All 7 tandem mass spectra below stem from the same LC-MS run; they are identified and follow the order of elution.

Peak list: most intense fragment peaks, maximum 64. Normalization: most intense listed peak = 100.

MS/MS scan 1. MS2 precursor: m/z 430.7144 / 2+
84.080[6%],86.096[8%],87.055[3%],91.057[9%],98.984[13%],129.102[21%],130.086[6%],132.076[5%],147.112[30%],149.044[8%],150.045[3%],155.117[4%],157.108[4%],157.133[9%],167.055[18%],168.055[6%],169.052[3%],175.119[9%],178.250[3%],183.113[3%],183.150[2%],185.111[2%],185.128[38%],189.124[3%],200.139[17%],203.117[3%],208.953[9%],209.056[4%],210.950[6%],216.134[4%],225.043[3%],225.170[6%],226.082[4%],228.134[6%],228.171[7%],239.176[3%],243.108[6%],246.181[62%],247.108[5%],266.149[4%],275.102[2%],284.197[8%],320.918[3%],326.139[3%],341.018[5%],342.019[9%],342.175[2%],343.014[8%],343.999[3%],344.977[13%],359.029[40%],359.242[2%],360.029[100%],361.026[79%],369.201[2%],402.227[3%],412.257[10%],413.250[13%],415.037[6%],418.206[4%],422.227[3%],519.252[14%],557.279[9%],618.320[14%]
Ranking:
1. NQVTNER (90%)
Backbone bonds with an ion: 4 of 6
Fragment matches: 87.055 a1, 157.108 y1-H2O, 175.119 y1, 226.082 b2-NH3, 243.108 b2, 342.175 b3, 418.206 y3, 519.252 y4, 618.320 y5

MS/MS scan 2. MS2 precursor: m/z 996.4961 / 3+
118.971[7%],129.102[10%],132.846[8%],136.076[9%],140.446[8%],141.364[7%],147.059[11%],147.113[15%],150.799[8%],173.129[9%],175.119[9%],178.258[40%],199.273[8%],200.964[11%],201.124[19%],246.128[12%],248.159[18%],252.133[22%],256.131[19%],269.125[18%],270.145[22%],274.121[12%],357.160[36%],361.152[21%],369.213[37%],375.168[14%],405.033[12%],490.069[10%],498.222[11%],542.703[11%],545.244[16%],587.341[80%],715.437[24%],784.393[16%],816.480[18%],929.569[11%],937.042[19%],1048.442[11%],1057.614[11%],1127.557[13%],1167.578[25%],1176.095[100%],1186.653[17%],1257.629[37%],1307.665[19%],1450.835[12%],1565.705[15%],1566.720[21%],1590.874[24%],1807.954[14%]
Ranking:
1. ISC[+71.0371]VYPGNFESEGFTVEQLTKPEITK (90%)
Fragment matches: 129.102 y1-H2O, 136.076 imm Y, 147.113 y1, 173.129 a2, 201.124 b2, 246.128 internal C[+71.0371]V-CO, 248.159 y2, 269.125 internal PGN, 274.121 internal C[+71.0371]V, 357.160 b3-H2O, 361.152 internal SC[+71.0371]V, 375.168 b3, 587.341 y5, 715.437 y6, 816.480 y7, 929.569 y8, 1057.614 y9, 1127.557 y20(2+), 1167.578 y21-NH3(2+), 1176.095 y21(2+), 1186.653 y10, 1257.629 y22(2+), 1590.874 y14

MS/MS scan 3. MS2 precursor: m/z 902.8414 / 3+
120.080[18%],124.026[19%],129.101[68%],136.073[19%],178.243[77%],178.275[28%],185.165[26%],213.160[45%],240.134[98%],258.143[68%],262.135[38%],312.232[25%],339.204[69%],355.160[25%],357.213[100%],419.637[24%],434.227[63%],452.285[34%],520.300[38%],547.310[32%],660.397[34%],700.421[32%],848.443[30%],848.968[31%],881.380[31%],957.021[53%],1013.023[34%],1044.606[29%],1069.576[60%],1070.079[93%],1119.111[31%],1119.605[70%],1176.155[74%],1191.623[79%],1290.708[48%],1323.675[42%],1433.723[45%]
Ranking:
1. EKVIVILTDVYGNKFNNVLLTADK (90%)
Backbone bonds with an ion: 10 of 23
Fragment matches: 120.080 imm F, 129.101 y1-H2O, 136.073 imm Y, 185.165 internal VI-CO, 213.160 internal VI, 240.134 b2-H2O, 258.143 b2, 262.135 y2, 339.204 b3-H2O, 357.213 b3, 434.227 y4, 452.285 b4-H2O, 547.310 y5, 660.397 y6, 848.443 y15(2+), 1013.023 y18(2+), 1069.576 y19(2+), 1070.079 y19(2+) M+1, 1119.111 y20(2+), 1119.605 y20(2+) M+1

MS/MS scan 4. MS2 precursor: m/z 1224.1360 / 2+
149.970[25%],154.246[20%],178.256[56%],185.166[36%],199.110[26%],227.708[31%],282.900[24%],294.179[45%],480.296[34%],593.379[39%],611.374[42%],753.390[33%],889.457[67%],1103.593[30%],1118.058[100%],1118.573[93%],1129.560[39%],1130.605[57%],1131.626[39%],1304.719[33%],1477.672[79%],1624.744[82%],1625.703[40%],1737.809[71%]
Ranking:
1. VLPTLSVLFC[+71.0371]GEIDHFKNDTK (90%)
Fragment matches: 185.166 a2, 611.374 b6, 889.457 y7, 1118.058 y19(2+), 1477.672 y12, 1624.744 y13, 1737.809 y14

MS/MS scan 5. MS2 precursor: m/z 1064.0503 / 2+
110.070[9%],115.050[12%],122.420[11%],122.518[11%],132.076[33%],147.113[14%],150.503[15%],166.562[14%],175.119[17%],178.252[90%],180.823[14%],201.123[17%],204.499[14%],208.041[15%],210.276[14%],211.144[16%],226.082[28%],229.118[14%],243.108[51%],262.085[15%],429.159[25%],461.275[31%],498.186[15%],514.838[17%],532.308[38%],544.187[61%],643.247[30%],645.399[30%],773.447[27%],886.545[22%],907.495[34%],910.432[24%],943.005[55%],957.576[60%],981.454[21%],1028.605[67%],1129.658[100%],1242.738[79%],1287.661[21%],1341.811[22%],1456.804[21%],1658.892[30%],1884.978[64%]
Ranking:
1. NQPESDDVLTAALQLASNLK (99%)
Backbone bonds with an ion: 13 of 19
Fragment matches: 147.113 y1, 226.082 b2-NH3, 243.108 b2, 429.159 internal PESD, 461.275 y4, 532.308 y5, 544.187 internal PESDD, 645.399 y6, 773.447 y7, 886.545 y8, 943.005 y18(2+), 957.576 y9, 1028.605 y10, 1129.658 y11, 1242.738 y12, 1341.811 y13, 1658.892 y16, 1884.978 y18

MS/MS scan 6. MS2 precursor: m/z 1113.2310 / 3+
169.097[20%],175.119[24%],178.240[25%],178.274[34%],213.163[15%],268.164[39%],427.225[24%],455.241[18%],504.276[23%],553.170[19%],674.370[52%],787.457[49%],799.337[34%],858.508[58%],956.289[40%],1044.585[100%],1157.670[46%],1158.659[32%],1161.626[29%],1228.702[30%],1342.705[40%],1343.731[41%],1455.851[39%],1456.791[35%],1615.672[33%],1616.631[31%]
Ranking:
1. LIGTEIM[+15.9949]HNDDSDGTPAVINAIWALGLISER (90%)
Backbone bonds with an ion: 10 of 30
Fragment matches: 169.097 internal PA, 175.119 y1, 268.164 internal PAV, 504.276 y4, 674.370 y6, 787.457 y7, 799.337 b15-H2O(2+), 858.508 y8, 1044.585 y9, 1157.670 y10, 1228.702 y11, 1455.851 y13, 1615.672 b15

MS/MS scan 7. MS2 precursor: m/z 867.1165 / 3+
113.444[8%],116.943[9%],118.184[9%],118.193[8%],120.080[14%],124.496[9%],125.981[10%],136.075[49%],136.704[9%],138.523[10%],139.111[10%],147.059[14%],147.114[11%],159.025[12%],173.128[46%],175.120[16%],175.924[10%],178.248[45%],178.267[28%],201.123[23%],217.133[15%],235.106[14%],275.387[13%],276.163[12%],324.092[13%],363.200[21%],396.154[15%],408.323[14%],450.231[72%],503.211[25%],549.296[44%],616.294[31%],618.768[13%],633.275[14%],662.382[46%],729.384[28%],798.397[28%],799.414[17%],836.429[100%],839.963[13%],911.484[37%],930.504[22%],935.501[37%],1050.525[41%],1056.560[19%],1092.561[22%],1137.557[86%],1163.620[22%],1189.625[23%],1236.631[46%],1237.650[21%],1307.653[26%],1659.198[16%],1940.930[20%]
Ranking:
1. SIPFEELISLYAVSDVC[+71.0371]LVSSTR (90%)
Fragment matches: 120.080 imm F, 136.075 imm Y, 173.128 a2, 175.120 y1, 201.123 b2, 235.106 internal YA, 276.163 y2, 363.200 y3, 450.231 y4, 503.211 internal PFEE, 549.296 y5, 616.294 internal PFEEL, 662.382 y6, 729.384 internal PFEELI, 798.397 b7-H2O, 836.429 y7, 911.484 b8-H2O, 935.501 y8, 1050.525 y9, 1137.557 y10, 1236.631 y11, 1307.653 y12

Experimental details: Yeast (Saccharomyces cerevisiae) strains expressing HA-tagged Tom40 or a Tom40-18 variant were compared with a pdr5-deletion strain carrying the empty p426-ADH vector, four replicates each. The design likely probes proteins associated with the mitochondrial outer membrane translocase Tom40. Experimental condition: organism: Saccharomyces cerevisiae. Digest: trypsin. The fragmentation method was HCD.